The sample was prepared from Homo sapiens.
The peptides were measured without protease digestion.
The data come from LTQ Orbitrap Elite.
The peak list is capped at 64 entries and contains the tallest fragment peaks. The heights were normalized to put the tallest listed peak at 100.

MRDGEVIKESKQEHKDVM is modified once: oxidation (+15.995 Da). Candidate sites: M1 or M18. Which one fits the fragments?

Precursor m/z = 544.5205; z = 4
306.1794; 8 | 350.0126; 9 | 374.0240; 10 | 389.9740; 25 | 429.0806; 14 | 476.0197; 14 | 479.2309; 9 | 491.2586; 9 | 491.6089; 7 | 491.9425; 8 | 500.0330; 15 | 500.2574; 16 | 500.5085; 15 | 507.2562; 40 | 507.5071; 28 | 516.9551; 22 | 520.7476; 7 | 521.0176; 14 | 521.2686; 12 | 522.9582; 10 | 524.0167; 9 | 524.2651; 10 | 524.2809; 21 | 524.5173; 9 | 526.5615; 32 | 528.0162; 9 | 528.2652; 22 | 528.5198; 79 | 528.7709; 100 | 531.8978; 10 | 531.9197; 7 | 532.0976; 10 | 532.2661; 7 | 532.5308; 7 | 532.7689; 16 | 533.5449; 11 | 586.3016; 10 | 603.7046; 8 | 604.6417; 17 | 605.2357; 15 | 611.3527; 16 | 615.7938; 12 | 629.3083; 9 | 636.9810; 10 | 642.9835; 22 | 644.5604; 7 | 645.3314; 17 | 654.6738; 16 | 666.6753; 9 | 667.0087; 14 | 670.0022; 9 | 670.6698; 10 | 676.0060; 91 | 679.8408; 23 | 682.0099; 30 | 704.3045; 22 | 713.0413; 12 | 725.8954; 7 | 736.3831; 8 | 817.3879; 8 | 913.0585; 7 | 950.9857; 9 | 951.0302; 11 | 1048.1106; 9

The site is M1, that is, M[+15.9949]RDGEVIKESKQEHKDVM. b(17)^3 at 676.0060, y(11)^2 at 679.8408 and b(6) at 704.3045 will fit M1 but will not fit M18.

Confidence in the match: secure, 99%
Peak labels:
  528.77 p-CH4SO^4 13C
  676.01 b(17)^3
  528.52 p-CH4SO^4
  679.84 y(11)^2
  704.30 b(6)
  642.98 b(16)^3
  524.28 y(13)^3
  604.64 b(15)^3
  645.33 b(11)^2
  605.24 b(5)
  615.79 y(10)^2
  586.30 y(15)^3
  491.26 y(12)^3
  629.31 y(5)
  817.39 b(7)
  736.38 y(12)^2